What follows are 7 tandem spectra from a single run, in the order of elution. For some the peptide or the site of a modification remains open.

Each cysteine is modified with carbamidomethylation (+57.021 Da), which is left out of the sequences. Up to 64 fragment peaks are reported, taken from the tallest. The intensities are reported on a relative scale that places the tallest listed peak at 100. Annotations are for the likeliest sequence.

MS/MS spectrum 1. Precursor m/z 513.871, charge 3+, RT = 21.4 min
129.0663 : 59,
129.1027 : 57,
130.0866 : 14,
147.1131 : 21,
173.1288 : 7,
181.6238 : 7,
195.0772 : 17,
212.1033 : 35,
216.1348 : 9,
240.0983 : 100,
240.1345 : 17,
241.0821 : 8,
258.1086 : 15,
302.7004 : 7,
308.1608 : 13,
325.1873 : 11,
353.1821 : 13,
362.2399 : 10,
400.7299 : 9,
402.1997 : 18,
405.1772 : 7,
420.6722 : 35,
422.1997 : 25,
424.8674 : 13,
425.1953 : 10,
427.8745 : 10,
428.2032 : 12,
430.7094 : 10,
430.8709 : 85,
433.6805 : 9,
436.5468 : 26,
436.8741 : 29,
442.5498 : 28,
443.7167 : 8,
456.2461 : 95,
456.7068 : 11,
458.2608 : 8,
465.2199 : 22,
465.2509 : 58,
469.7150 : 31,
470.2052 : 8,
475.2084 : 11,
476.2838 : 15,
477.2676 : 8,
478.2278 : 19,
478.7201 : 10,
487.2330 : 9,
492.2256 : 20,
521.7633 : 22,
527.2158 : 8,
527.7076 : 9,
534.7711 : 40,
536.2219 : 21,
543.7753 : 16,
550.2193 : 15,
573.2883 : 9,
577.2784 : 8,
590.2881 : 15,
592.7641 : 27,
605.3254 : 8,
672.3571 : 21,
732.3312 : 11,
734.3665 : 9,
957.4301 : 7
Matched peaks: 147.1131 (y1+ +K), 362.2399 (y3+ +SK), 181.6238 (y3++), 476.2838 (y4+ +N), 605.3254 (y5+ +E), 734.3665 (y6+ +E), 258.1086 (b2+ +EQ), 129.1027 (y1-H2O+), 130.0866 (y1-NH3+), 402.1997 (y7-H3PO4++), 536.2219 (y9-H3PO4++), 592.7641 (y10-H3PO4++), 240.0983 (b2-H2O+), 241.0821 (b2-NH3+), 353.1821 (b3-H2O+)
Peptide call: EQLS(ph)TS(ph)EENSKK
Confidence in the match: 0.70
Competing matches: EQLST(ph)S(ph)EENSKK 0.25
Same sequence; the site is what is uncertain.
Observed mass: 1538.591 Da

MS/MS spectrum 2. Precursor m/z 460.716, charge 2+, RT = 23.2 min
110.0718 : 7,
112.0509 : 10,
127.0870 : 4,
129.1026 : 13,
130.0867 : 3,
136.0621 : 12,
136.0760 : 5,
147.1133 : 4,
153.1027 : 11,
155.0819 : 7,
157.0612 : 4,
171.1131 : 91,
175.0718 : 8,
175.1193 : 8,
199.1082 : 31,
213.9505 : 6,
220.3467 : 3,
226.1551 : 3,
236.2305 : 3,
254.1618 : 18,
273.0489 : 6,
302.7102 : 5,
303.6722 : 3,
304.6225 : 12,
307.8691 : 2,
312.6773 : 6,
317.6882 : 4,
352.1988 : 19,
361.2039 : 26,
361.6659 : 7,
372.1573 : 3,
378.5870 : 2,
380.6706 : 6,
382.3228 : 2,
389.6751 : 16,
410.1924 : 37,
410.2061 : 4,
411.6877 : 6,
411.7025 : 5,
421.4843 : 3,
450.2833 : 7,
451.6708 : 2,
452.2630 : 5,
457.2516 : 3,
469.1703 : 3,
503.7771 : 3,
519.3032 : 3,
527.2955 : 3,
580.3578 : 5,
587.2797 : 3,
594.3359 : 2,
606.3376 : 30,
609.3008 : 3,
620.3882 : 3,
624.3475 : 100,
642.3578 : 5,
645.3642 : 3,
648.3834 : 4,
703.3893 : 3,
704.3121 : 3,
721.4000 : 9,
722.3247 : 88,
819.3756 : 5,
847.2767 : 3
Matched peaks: 273.0489 (y2+ +S(ph)S), 469.1703 (y4+ +PV), 722.3247 (y6+ +PR), 361.6659 (y6++), 819.3756 (y7+ +P), 410.1924 (y7++), 199.1082 (b2+ +TP), 452.2630 (b4+ +PR), 648.3834 (b6+ +PV), 175.0718 (y2-H3PO4+), 527.2955 (y5-H3PO4+), 304.6225 (y5-NH3++), 624.3475 (y6-H3PO4+), 704.3121 (y6-H2O+), 312.6773 (y6-H3PO4++), 721.4000 (y7-H3PO4+), 361.2039 (y7-H3PO4++), 171.1131 (a2+), 620.3882 (a6+), 254.1618 (int PR), 450.2833 (int PRPV)
Peptide call: TPPRPVS(ph)S
Confidence in the match: 0.95
Modified residues: phosphorylation on S7; Chemical formula: C36H62N11O15P; Cleavages seen: 4 of 7; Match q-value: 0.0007; Observed mass: 919.417 Da

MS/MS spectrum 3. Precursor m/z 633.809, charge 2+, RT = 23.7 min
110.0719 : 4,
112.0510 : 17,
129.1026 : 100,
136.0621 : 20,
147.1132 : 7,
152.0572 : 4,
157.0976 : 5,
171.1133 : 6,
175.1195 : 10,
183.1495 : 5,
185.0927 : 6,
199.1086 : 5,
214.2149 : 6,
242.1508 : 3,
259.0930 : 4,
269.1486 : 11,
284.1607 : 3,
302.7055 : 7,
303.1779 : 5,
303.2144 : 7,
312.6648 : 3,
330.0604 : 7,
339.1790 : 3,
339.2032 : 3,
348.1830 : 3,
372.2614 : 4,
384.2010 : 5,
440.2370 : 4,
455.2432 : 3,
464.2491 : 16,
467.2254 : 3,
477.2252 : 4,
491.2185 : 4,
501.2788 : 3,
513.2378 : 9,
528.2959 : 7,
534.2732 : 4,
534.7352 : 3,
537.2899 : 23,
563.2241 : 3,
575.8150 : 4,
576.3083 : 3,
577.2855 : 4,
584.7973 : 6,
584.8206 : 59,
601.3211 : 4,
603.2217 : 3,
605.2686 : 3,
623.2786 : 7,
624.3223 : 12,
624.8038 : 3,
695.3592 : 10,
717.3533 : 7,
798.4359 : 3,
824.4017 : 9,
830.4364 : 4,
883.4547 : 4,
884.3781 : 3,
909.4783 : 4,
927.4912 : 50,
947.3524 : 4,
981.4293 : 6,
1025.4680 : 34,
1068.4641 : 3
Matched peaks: 175.1195 (y1+ +R), 303.2144 (y2+ +K), 1025.4680 (y8+), 513.2378 (y8++), 577.2855 (y9++ +K), 242.1508 (b2+ +(ac)-AK), 339.2032 (b3+ +P), 501.2788 (y4-H3PO4+), 717.3533 (y6-H3PO4+), 830.4364 (y7-H3PO4+), 927.4912 (y8-H3PO4+), 464.2491 (y8-H3PO4++), 528.2959 (y9-H3PO4++), 584.8206 (precursor-H3PO4++), 624.8038 (precursor-H2O++)
Peptide call: (ac)-AKPLTDS(ph)EKR
Confidence in the match: 0.70
Competing matches: (ac)-AKPLT(ph)DSEKR 0.25
Same sequence; the site is what is uncertain.
Observed mass: 1265.603 Da

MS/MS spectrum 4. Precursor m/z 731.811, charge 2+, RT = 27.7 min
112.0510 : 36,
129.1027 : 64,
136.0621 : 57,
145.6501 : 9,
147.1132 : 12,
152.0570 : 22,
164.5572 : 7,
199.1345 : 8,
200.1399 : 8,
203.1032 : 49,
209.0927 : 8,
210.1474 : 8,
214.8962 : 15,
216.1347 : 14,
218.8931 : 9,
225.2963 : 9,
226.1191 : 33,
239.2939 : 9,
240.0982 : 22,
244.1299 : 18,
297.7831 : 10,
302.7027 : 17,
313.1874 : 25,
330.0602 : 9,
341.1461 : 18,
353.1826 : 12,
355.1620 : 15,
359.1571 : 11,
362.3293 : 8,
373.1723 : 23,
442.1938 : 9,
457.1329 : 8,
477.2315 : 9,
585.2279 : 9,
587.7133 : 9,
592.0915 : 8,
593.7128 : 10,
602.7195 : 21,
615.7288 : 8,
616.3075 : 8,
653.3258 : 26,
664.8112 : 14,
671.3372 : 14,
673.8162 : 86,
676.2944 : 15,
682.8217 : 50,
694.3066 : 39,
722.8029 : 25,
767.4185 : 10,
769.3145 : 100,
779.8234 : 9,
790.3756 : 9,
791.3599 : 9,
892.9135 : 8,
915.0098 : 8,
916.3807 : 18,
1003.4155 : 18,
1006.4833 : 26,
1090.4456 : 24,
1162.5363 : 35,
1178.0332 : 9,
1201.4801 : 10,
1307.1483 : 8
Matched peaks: 203.1032 (y2+ +PS), 457.1329 (y4+ +SS(ph)), 585.2279 (y5+ +K), 769.3145 (y7+ +PS), 916.3807 (y8+ +F), 1003.4155 (y9+ +S), 1090.4456 (y10+ +S), 244.1299 (b2+ +DK), 373.1723 (b3+ +E), 694.3066 (b6+ +SSF), 791.3599 (b7+ +P), 1006.4833 (b9+ +SK), 359.1571 (y4-H3PO4+), 671.3372 (y7-H3PO4+), 1201.4801 (y11-H2O+), 226.1191 (b2-H2O+), 355.1620 (b3-H2O+), 442.1938 (b4-H2O+), 676.2944 (b6-H2O+), 1162.5363 (b11-H3PO4+), 216.1347 (a2+), 682.8217 (precursor-H3PO4++), 722.8029 (precursor-H2O++), 313.1874 (int PSK)
Peptide call: DKESSFPSKSS(ph)PS
Confidence in the match: 0.80
Competing matches: DKESSFPSKS(ph)SPS 0.20
Same sequence; the site is what is uncertain.
Observed mass: 1461.607 Da

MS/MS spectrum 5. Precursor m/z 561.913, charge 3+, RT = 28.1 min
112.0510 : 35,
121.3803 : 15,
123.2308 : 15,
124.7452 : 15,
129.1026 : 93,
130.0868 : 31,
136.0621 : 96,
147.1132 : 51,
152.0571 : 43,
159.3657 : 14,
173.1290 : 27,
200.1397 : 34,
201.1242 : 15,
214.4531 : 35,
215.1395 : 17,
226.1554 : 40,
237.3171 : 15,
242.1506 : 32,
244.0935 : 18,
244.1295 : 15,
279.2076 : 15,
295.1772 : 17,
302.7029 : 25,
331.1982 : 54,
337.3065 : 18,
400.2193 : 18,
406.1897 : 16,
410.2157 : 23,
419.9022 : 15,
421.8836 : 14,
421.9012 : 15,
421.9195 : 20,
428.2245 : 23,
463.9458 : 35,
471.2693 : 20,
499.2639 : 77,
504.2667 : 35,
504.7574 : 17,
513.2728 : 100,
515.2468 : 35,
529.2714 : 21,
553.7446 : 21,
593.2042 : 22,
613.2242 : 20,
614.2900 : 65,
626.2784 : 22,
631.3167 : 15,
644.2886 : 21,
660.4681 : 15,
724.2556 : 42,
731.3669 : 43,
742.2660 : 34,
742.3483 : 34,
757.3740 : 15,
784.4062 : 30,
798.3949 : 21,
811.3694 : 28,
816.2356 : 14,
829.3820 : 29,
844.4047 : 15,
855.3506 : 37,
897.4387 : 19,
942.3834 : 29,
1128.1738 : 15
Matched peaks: 147.1132 (y1+ +K), 331.1982 (y3+ +PS), 613.2242 (y5+ +DS(ph)), 742.2660 (y6+ +E), 855.3506 (y7+ +L), 942.3834 (y8+ +S), 428.2245 (b4+), 499.2639 (b5+ +A), 614.2900 (b6+ +D), 742.3483 (b7+ +Q), 829.3820 (b8+ +S), 129.1026 (y1-H2O+), 130.0868 (y1-NH3+), 400.2193 (y4-H3PO4+), 515.2468 (y5-H3PO4+), 644.2886 (y6-H3PO4+), 724.2556 (y6-H2O+), 757.3740 (y7-H3PO4+), 844.4047 (y8-H3PO4+), 410.2157 (b4-H2O+), 811.3694 (b8-H2O+), 406.1897 (b8-H2O++), 471.2693 (a5+)
Peptide call: RSPSADQSLEDS(ph)PSK
Confidence in the match: 0.98
Modified residues: phosphorylation on S12; Chemical formula: C64H107N20O31P; Cleavages seen: 9 of 14; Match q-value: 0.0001; Observed mass: 1682.717 Da

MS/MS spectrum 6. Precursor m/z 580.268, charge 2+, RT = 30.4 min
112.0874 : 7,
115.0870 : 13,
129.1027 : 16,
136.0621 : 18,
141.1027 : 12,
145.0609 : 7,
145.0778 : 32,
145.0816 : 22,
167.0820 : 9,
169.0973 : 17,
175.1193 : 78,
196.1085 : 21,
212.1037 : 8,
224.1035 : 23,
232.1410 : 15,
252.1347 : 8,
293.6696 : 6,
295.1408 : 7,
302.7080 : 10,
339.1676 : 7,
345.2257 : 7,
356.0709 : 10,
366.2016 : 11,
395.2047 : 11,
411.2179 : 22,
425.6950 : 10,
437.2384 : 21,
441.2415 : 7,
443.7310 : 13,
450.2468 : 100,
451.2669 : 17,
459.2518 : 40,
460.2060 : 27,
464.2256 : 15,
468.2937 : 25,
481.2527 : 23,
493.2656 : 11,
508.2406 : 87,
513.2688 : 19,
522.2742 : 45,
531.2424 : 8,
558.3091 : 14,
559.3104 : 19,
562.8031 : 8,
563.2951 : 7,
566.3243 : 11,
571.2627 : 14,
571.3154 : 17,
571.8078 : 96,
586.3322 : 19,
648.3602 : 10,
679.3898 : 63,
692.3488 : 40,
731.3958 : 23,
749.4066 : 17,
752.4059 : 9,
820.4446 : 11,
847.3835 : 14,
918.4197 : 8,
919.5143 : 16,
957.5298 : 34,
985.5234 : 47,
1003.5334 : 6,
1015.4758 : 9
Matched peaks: 175.1193 (y1+ +R), 232.1410 (y2+ +G), 345.2257 (y3+ +L), 847.3835 (y7+), 918.4197 (y8+ +A), 1015.4758 (y9+ +P), 508.2406 (y9++), 145.0609 (b2+ +GS), 648.3602 (y6-H3PO4+), 749.4066 (y7-H3PO4+), 820.4446 (y8-H3PO4+), 459.2518 (y9-H3PO4++), 224.1035 (b3-H2O+), 295.1408 (b4-H2O+), 571.2627 (precursor-H2O++), 112.0874 (immonium R-NH3)
Peptide call: GSPATS(ph)PHLGR
Confidence in the match: 0.98
Modified residues: phosphorylation on S6; Chemical formula: C45H75N16O18P; Cleavages seen: 6 of 10; Observed mass: 1158.521 Da

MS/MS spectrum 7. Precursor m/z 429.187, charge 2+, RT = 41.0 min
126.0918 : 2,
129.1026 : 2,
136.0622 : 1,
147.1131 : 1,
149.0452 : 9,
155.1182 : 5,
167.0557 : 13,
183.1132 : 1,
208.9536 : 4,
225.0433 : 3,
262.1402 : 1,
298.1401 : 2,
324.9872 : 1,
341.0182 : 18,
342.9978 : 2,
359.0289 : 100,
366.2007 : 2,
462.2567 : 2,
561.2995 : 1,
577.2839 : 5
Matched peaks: 147.1131 (y1+ +K), 262.1402 (y2+ +D), 462.2567 (y4+ +SL), 577.2839 (y5+ +D), 129.1026 (y1-H2O+), 183.1132 (b2-H3PO4+), 298.1401 (b3-H3PO4+)
Peptide call: S(ph)LDSLDK
Confidence in the match: 0.65
Competing matches: LS(ph)DTVDK 0.15; S(ph)LDSIDK 0.10
Observed mass: 856.359 Da

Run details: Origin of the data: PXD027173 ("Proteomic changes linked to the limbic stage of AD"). Sample origin: Homo sapiens. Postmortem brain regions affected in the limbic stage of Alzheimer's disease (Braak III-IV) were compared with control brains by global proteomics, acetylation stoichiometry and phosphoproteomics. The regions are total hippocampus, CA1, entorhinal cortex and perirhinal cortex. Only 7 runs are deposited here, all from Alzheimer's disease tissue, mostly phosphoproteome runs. Experimental condition: material: brain tissue, hippocampal formation; clinical group: Alzheimer's disease (Braak stage III-IV); extract: Fe(III)-IMAC phosphopeptide enrichment. Digestion of the proteins employed trypsin. Instrument: Q Exactive HF, HCD.